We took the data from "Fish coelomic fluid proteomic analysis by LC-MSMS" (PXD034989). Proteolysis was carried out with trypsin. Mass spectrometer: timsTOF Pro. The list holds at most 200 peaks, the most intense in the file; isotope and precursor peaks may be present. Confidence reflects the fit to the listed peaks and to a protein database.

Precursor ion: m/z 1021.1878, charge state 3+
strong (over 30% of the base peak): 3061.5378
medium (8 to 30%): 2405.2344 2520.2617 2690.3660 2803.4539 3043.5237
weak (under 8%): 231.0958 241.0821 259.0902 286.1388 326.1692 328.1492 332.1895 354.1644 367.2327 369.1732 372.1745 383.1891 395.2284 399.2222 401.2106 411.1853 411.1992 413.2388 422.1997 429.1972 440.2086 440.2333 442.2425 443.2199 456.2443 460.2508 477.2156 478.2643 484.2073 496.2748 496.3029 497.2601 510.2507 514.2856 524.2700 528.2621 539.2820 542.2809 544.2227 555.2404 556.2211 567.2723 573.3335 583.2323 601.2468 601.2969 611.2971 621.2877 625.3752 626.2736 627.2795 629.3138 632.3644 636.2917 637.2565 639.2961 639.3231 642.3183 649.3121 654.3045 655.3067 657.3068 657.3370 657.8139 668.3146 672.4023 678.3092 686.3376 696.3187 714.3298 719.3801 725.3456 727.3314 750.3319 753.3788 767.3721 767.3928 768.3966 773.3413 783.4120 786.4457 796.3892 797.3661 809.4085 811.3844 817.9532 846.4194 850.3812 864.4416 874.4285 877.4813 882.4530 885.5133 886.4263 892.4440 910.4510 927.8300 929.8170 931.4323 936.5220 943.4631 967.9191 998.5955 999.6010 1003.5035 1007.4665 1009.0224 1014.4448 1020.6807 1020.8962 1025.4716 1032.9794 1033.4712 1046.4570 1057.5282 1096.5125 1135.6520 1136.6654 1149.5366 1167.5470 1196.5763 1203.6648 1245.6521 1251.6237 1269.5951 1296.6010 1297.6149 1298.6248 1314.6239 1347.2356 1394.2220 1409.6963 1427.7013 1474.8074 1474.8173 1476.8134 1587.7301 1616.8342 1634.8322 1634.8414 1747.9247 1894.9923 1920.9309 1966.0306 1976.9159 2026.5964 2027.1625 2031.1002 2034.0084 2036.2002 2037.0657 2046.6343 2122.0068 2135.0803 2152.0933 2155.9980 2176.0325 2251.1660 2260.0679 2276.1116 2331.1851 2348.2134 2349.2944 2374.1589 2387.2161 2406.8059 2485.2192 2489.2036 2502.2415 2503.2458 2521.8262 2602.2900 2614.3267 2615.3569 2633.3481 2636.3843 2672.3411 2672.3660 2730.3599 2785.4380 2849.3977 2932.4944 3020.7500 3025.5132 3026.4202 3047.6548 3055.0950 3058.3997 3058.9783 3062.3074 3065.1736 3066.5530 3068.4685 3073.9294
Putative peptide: EELGIDGPVDAAFLC[+57.0215]PNQHIVNVIQGQK
How sure: good, 90%
Could also be: nothing close
Calculated mass: 3060.5339 Da
Matched intensity: 88%
Cleavages seen: 24 of 27
Neutral mass: 3060.542 Da
Residues whose order the peaks leave open: P16-N17, G26-K28
Annotated peaks: y3 at 332.19, y4 at 460.25, y5 at 573.33, y6 at 672.40, y7 at 786.45, y8 at 885.51, y9 at 998.60, y10 at 1135.65, y11++ at 632.36, y13 at 1474.81, y14 at 1634.84, y15 at 1747.92, y16 at 1894.99, y17 at 1966.03, y18 at 2037.07, y19 at 2152.09, y20 at 2251.17, y21 at 2348.21, y22 at 2405.23, y23 at 2520.26, y24 at 2633.35, y25 at 2690.37, y26 at 2803.45, y27 at 2932.49, b2 at 259.09, b3 at 372.17, b4 at 429.20, b5 at 542.28, b6 at 657.31, b7 at 714.33, b8 at 811.38, b9 at 910.45, b10 at 1025.47, b11 at 1096.51, b12 at 1167.55, b13 at 1314.62, b14 at 1427.70, b15 at 1587.73, b21 at 2276.11, b23 at 2489.20, b24 at 2602.29, b25 at 2730.36, y4-H2O at 442.24, y4-NH3 at 443.22, y14-NH3++ at 809.41, y19-NH3 at 2135.08, y21-NH3 at 2331.19, y22-H2O at 2387.22, y23-H2O at 2502.24, y23-H2O++ at 1251.62, y25-H2O at 2672.37, y26-H2O at 2785.44, b2-H2O at 241.08, b3-H2O at 354.16, b4-H2O at 411.19, b5-H2O at 524.27, b6-H2O at 639.30, b7-H2O at 696.32, b9-H2O at 892.44, b10-H2O at 1007.47, b12-H2O at 1149.54, b13-H2O at 1296.60, b14-H2O at 1409.70, a2 at 231.10, a5 at 514.29, a6 at 629.31, a7 at 686.34, a9 at 882.45, p at 3061.54, internal GID at 286.14, internal DGPV at 369.17, internal IDGP at 383.19, internal LGID at 399.22, internal ELGI at 413.24, internal PVDAAF at 601.30, y9 iso1 at 999.60, y10 iso1 at 1136.67, y23-H2O iso1 at 2503.25